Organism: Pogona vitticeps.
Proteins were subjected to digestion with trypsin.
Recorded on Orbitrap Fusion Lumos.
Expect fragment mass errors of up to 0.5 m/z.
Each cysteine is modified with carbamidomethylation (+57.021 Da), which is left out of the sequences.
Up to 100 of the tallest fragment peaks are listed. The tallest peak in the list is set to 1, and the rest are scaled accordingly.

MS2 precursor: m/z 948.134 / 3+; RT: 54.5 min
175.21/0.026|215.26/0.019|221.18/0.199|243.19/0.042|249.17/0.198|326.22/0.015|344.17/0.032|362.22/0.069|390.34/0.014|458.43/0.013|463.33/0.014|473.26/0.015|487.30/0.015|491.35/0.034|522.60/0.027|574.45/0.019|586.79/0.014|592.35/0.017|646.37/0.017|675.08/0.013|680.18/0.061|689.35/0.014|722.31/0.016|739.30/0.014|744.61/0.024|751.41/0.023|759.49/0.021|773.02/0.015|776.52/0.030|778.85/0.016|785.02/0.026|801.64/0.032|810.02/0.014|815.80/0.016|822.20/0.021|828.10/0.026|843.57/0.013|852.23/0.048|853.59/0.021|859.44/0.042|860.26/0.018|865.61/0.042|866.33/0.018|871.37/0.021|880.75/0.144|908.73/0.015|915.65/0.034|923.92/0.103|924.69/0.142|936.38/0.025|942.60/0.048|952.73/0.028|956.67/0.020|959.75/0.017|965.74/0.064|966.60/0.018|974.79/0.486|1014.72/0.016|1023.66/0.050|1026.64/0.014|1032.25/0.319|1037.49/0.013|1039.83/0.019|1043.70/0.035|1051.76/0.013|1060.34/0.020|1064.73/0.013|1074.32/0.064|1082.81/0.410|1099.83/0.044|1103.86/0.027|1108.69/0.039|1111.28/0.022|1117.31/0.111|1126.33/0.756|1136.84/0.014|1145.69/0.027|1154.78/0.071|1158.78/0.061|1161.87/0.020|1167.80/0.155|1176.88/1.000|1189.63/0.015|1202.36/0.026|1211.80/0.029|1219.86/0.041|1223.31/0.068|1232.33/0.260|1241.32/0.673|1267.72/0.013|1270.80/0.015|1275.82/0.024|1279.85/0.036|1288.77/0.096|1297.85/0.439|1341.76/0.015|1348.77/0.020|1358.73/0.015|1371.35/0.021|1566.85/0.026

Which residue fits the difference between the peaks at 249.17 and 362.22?
The spacing comes out at 113.05. That corresponds to leucine or isoleucine (L/I), residue mass 113.08.

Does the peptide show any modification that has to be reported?
No modification to report.

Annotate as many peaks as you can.
y1 +R 175.21, y7 759.49, y9 +KR 1043.70, y12²⁺ +EWE 744.61, y13²⁺ +N 801.64, y14²⁺ +T 852.23, y15²⁺ +G 880.75, y16²⁺ +S 923.92, y17²⁺ +T 974.79, y18²⁺ +D 1032.25, y19²⁺ +T 1082.81, y20²⁺ +S 1126.33, y21²⁺ +T 1176.88, y22²⁺ +E 1241.32, y23²⁺ +L 1297.85, y23³⁺ 865.61, y24²⁺ +F 1371.35, b2 +TF 249.17, b3 +L 362.22, b4 +E 491.35, y10-H2O 1154.78, y20-H2O²⁺ 1117.31, y21-H2O²⁺ 1167.80, y22-H2O²⁺ 1232.33, y23-H2O²⁺ 1288.77, b3-H2O 344.17, a2 221.18

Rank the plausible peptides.
TFLETSTDTSGTNEWEKRLSTSPVR
Probability correct: 99%

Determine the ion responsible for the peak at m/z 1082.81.
mz=1082.81; ion=y19²⁺; description=the last 19 residues (TDTSGTNEWEKRLSTSPVR), charge 2+

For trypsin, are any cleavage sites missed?
Missed sites: 2, after K17 and R18.